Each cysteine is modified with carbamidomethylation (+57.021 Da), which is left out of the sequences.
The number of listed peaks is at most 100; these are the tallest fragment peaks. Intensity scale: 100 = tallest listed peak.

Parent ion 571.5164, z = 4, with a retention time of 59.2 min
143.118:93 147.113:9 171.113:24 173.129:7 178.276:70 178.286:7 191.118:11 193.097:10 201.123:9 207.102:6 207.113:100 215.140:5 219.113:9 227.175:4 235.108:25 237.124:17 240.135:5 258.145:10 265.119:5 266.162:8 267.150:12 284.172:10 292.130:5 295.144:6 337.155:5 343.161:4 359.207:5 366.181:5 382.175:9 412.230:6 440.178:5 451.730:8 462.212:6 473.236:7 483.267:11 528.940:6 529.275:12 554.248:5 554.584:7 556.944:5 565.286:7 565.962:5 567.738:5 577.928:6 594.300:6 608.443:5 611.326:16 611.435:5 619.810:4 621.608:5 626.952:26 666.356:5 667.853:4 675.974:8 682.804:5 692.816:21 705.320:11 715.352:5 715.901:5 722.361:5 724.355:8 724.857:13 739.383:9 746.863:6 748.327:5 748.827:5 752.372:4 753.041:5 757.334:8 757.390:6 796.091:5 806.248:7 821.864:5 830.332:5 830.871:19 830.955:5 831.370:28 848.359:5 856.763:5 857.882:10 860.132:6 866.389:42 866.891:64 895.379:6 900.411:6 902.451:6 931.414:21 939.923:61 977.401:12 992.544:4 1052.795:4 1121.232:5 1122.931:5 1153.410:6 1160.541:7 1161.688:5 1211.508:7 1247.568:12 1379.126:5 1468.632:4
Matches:
1. GLSFFAFEHSEEYQQAQHK 99%
Modified residues: none | Molecular formula: C104H143N27O32 | Calculated mass: 2282.0392 Da | Intensity explained: 67% | Bond coverage: 16 of 18 | Protein: Ribosome quality control complex subunit TCF25 (TCF25, Q9BQ70) | Measured neutral mass: 2282.036 Da | Residues whose order the peaks leave open: G1-L2
What each peak is:
a2+: 143.118
y1+: 147.113
b2+: 171.113
int LS-CO: 173.129
int FA-CO: 191.118
int LS: 201.123
int SF-CO: 207.113
int FA: 219.113
int SF: 235.108
b3-H2O+: 240.135
b3+: 258.145
y2-H2O+: 266.162
int FF-CO: 267.150
y2+: 284.172
int YQ: 292.130
int FF: 295.144
int FFA: 366.181
int SFF: 382.175
y3+: 412.230
y7++: 451.730
y11+++: 462.212
y4+: 483.267
y13+++: 554.248
y13+++ isotope: 554.584
y14+++: 577.928
y5-NH3+: 594.300
y5+: 611.326
y15+++: 626.952
y16+++: 675.974
y11++: 692.816
y6-NH3+: 722.361
y6+: 739.383
y12-H2O++: 748.327
y12-NH3++: 748.827
b7-H2O+: 752.372
y12++: 757.334
y13-H2O++: 821.864
y13++: 830.871
y13++ isotope: 831.370
y14-NH3++: 857.882
y14++: 866.389
y14++ isotope: 866.891
y7+: 902.451
y15-NH3++: 931.414
y15++: 939.923
y9+: 1160.541
y10+: 1247.568

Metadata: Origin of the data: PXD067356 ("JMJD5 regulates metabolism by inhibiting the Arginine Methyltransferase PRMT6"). Organisms in this study: Homo sapiens and Mus musculus. PAC digest on HILIC beads (KingFisher) with trypsin; nanoLC on 25 cm Aurora C18 column, 70 min gradient; Orbitrap Fusion Lumos, DIA mode (45 windows). Conditions of this sample: genotype: JMJD5 catalytically dead mutant. Protein digestion was performed with trypsin. Instrument and fragmentation method: Orbitrap Fusion Lumos, HCD.